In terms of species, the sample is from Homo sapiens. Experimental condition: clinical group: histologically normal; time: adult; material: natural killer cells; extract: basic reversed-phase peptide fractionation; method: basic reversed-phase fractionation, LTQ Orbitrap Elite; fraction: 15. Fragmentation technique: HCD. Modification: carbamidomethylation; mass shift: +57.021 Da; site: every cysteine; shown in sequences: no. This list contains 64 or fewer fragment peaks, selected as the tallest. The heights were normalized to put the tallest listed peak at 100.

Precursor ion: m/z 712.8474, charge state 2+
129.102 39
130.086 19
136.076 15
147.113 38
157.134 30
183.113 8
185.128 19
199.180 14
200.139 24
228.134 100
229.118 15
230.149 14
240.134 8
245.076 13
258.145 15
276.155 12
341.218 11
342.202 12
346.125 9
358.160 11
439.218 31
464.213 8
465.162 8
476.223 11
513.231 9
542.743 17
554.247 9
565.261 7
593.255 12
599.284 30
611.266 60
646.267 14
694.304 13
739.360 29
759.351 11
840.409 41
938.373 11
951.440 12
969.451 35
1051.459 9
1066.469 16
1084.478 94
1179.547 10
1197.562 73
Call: (carb)-AILDETKGDYEK (confident)
Molecular formula: C61H97N15O24 | Precursor mass error: -2.0 ppm | Bonds covered: 10 of 11 | From protein: Annexin A1 (ANXA1, P04083) | Protein's organism: Homo sapiens | Neutral mass: 1423.680 Da
Annotation:
129.102 39 y1-H2O
130.086 19 y1-NH3
136.076 15 imm. Y
147.113 38 y1
157.134 30 ?
183.113 8 ?
185.128 19 ?
199.180 14 ?
200.139 24 a2
228.134 100 b2
229.118 15 internal LD
230.149 14 internal TK
240.134 8 ?
245.076 13 internal DE
258.145 15 y2-H2O
276.155 12 y2
341.218 11 b3
342.202 12 internal ILD
346.125 9 internal DET
358.160 11 internal LDE
439.218 31 y3
464.213 8 internal KGDY
465.162 8 internal GDYE
476.223 11 y8-H2O(2+)
513.231 9 ?
542.743 17 y9(2+)
554.247 9 y4
565.261 7 ?
593.255 12 y5-H2O
599.284 30 y10(2+)
611.266 60 y5
646.267 14 ?
694.304 13 ?
739.360 29 y6
759.351 11 ?
840.409 41 y7
938.373 11 ?
951.440 12 y8-H2O
969.451 35 y8
1051.459 9 ?
1066.469 16 y9-H2O
1084.478 94 y9
1179.547 10 y10-H2O
1197.562 73 y10